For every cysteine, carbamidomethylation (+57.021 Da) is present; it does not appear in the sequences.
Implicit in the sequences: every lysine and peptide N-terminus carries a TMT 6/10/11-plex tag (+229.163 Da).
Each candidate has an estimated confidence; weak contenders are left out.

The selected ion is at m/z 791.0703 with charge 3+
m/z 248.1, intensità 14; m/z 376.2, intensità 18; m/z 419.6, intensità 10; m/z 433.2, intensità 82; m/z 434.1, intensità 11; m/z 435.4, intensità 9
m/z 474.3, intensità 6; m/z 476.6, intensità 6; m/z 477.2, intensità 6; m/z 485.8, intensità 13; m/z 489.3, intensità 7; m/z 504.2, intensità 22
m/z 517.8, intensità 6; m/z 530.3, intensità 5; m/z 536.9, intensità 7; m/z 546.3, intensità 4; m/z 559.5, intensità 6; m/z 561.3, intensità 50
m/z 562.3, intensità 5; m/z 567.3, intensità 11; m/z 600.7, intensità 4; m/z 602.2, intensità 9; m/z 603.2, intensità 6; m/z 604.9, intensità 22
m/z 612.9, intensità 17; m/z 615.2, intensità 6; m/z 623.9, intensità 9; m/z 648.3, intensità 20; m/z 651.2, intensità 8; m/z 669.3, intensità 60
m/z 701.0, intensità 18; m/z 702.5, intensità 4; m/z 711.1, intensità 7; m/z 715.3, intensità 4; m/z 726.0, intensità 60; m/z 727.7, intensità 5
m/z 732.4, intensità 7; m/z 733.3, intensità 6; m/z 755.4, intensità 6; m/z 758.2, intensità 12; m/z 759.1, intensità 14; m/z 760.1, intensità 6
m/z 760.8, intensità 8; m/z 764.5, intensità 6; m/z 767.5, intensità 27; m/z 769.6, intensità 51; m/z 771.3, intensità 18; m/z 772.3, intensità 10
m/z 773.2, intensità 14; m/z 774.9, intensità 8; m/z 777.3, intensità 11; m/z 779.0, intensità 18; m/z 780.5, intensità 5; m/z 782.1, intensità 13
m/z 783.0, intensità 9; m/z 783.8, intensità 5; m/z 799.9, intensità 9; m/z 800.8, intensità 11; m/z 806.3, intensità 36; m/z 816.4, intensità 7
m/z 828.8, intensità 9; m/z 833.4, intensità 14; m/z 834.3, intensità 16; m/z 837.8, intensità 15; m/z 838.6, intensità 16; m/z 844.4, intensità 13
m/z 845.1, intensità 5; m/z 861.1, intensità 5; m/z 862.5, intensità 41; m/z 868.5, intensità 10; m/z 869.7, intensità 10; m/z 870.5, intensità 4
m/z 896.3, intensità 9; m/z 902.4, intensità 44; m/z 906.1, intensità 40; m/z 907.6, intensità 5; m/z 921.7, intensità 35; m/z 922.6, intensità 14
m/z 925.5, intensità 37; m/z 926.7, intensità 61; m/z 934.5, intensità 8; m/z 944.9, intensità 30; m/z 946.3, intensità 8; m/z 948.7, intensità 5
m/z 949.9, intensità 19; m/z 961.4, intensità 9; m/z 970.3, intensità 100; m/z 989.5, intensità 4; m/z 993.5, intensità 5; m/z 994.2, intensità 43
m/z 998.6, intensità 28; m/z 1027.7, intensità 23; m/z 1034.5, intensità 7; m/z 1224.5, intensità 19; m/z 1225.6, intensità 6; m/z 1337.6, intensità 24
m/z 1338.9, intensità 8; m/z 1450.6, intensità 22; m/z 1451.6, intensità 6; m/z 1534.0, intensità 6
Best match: SYNENQCVIISGESGAGK
Certainty: near certain, 99%
PTMs: only the fixed ones
Formula: C94[13C]8H165N25[15N]2O35S
Precursor mass error: -0.0 ppm
Backbone bonds with an ion: 13 of 17
Observed mass: 2370.189 Da
What each peak is: 970.3 b16++, 433.2 y2, 669.3 b9++, 726.0 b10++, 769.6 b11++, 561.3 y4, 862.5 b13++, 906.1 b14++, 925.5 b15-H2O++, 998.6 b17++, 1337.6 b9, 1027.7 y17++, 1450.6 b10, 504.2 y3, 648.3 y5, 1224.5 b8, 376.2 y1, 834.3 y7, 759.1 y13-H2O++, 777.3 y6, 434.1 y2 M+1, 623.9 y11++, 946.3 y16++, 934.5 b15++, 1034.5 y9, 1451.6 b10 M+1, 517.8 y9++, 1225.6 b8 M+1, 562.3 y4 M+1, 989.5 b17-H2O++

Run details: The sample derives from Saccharomyces cerevisiae. Sample details: run type: fraction series; method: TMT 2-plex, multinotch SPS-MS3, Orbitrap Fusion; fraction: super-fraction 10. MS2 resolution: low (0.5 m/z tolerance).